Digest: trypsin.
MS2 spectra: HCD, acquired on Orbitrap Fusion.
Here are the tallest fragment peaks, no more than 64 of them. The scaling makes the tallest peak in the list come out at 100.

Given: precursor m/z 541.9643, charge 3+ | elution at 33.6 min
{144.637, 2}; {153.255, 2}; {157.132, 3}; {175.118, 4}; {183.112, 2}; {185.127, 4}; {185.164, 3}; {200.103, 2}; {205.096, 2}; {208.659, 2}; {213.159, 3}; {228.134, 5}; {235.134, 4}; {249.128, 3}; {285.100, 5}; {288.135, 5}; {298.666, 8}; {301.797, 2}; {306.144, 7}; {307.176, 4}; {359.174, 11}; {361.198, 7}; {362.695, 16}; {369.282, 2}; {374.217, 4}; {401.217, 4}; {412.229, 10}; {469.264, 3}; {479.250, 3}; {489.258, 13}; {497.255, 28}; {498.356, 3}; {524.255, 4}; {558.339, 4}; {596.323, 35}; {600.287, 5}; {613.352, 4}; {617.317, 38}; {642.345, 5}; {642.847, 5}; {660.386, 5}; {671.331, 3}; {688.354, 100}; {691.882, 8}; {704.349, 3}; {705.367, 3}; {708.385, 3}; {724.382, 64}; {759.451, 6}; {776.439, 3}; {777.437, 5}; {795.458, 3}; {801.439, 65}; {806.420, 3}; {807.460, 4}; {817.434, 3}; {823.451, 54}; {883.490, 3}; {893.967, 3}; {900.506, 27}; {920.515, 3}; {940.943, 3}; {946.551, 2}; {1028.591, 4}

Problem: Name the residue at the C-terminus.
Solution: It is arginine (R).

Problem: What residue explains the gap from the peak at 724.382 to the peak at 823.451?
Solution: With a residue mass of 99.068, valine (V) matches the gap of 99.069.

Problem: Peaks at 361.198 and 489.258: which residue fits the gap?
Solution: Spacing 128.060 -> glutamine (Q), residue mass 128.059.

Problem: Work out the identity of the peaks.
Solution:
175.12	y1
361.20	y2
489.26	y3
617.32	y4
688.35	y5
801.44	y6
900.51	y7
285.10	b2
497.26	b4
249.13	b4++
596.32	b5
298.67	b5++
724.38	b6
362.70	b6++
823.45	b7
412.23	b7++
600.29	y4-NH3
671.33	y5-NH3
660.39	b6-CH4SO
759.45	b7-CH4SO
806.42	b7-NH3
795.46	a7
157.13	internal IA-CO
185.13	internal IA
185.16	internal LV-CO
200.10	internal AQ
213.16	internal LV
228.13	internal VQ

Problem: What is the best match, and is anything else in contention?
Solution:
1) HM(ox)LVVQVIAQQWR, 99%